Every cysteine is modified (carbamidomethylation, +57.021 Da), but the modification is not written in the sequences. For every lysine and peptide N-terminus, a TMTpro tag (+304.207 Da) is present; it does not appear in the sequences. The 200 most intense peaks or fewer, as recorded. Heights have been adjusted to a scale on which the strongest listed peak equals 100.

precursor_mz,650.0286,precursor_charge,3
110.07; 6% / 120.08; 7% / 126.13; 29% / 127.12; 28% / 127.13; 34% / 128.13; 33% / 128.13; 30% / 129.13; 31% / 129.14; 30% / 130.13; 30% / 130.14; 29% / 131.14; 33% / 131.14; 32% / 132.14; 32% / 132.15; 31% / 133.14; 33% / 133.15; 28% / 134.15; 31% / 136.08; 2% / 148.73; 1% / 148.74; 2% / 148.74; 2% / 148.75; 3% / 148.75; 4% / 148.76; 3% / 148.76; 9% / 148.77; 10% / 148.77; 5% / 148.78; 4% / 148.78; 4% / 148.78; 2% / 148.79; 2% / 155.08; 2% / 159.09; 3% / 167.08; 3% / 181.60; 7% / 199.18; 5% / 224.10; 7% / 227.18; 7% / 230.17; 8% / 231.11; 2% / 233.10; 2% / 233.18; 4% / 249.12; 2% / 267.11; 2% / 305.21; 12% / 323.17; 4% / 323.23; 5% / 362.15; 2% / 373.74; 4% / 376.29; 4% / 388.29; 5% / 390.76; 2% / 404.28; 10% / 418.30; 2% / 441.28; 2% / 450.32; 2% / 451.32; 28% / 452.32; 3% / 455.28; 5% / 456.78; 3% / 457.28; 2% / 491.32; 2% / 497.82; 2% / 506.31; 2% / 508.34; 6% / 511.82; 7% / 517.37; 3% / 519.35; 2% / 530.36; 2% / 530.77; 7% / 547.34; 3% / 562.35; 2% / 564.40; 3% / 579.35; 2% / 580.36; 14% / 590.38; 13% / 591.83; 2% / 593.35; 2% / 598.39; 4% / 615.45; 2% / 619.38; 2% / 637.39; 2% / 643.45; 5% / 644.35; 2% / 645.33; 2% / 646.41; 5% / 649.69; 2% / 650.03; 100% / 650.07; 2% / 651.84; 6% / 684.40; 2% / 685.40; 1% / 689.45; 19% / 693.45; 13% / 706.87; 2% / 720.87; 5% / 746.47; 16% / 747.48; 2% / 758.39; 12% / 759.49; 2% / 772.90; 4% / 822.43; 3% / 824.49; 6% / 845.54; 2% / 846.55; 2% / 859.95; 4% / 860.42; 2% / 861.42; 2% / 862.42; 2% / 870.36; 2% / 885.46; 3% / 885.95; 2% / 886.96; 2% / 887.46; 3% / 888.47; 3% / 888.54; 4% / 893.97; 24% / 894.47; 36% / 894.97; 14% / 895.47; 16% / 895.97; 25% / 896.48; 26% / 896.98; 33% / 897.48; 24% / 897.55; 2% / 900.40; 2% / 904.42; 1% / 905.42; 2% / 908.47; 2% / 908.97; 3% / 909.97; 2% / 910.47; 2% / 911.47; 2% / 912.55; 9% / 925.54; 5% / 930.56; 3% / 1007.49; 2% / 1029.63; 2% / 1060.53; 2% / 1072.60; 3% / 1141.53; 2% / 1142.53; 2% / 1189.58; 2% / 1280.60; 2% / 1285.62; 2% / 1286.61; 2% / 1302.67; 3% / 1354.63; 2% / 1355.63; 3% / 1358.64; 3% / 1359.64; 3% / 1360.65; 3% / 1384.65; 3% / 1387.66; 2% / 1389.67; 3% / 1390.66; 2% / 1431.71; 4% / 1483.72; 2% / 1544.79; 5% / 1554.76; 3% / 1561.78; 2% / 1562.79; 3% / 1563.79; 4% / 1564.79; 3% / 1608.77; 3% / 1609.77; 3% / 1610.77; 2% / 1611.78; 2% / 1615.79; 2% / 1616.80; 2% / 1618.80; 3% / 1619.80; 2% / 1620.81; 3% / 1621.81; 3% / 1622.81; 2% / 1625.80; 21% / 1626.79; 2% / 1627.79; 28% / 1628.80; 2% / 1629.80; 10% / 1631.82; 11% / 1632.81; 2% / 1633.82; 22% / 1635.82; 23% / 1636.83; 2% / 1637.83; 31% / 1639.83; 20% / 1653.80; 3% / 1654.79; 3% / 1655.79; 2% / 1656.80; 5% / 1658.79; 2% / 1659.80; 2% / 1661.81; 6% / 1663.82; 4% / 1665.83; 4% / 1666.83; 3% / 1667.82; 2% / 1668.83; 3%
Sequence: unassigned
Precursor neutral mass: 1947.064 Da

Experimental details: Species of origin: Mus musculus. Sample details: multiplex: pooled TMTpro-16plex channels of mixed experimental conditions. Digest: trypsin. Instrument: Orbitrap Eclipse (fragmentation by HCD).